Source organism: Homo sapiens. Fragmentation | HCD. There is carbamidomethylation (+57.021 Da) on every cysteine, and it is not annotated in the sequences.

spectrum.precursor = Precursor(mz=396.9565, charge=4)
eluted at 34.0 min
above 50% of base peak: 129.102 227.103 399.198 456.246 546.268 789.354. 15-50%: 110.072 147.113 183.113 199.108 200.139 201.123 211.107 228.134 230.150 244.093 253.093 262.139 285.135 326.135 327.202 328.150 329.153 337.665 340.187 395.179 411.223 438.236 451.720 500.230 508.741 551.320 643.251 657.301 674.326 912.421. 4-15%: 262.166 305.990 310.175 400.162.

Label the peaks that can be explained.
- 789.354: y6
- 456.246: b4
- 227.103: internal PE
- 129.102: y1-H2O
- 399.198: y3
- 546.268: y4
- 200.139: internal LN-CO
- 329.153: y5-NH3^2
- 500.230: y8-NH3^2
- 657.301: y5-NH3
- 262.139: y2
- 674.326: y5
- 451.720: y7^2
- 438.236: b4-H2O
- 395.179: y6^2
- 110.072: imm(H)
- 199.108: internal TP
- 327.202: b3
- 328.150: internal TPE
- 253.093: internal HD
- 230.150: b2
- 285.135: internal FH
- 340.187: internal PEL
- 228.134: internal LN
- 147.113: y1
- 244.093: internal DQ
- 551.320: b5-H2O
- 508.741: y8^2
- 337.665: y5^2
- 400.162: internal FHD
- 310.175: b3-NH3

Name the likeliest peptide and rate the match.
  KTPELNLDQFHDK: high

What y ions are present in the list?
y1, y2, y3, y4, y5, y6, y7 and y8.

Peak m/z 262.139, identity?
That's y2 at m/z 262.139, in other words the last 2 residues (DK), charge 1+.